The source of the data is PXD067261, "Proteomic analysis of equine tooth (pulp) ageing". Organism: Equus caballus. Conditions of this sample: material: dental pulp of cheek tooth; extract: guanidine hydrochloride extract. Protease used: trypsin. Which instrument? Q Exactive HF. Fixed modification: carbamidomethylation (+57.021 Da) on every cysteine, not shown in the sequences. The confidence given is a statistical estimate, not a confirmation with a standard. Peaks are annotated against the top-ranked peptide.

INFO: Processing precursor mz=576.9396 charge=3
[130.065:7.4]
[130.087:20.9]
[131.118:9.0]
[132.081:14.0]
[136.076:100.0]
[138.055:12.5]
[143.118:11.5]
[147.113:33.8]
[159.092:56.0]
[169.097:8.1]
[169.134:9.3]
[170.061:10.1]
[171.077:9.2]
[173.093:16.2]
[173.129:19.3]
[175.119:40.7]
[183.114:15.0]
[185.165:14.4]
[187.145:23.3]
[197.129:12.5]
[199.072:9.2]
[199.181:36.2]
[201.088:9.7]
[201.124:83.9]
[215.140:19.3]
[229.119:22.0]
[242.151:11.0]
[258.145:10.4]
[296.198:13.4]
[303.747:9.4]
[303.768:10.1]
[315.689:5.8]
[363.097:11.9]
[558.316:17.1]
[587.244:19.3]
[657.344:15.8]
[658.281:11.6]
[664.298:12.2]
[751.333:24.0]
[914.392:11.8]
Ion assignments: 147.113 [y1], 664.298 [y5], 751.333 [y6], 914.392 [y7], 201.124 [b2], 130.087 [y1-NH3], 258.145 [y2-H2O], 183.114 [b2-H2O], 296.198 [b3-H2O], 173.129 [a2], 187.145 [internal TL-CO], 197.129 [internal TL-H2O], 215.140 [internal TL], 229.119 [internal LD], 363.097 [internal SCD], 136.076 [imm Y]
Rank 1: VTLLDGSEYSCDLEK
Conf.: 90%
Also possible: none close
Modified residues: only the fixed ones
Formula: C73H117N17O29S
Monoisotopic mass: 1727.7924 Da
Precursor error: +2.7 ppm
Matched intensity: 54%
Backbone bonds with an ion: 5 of 14
Protein's organism: Equus caballus
Residues whose order the peaks leave open: V1-T2, L3-E8, C11-E14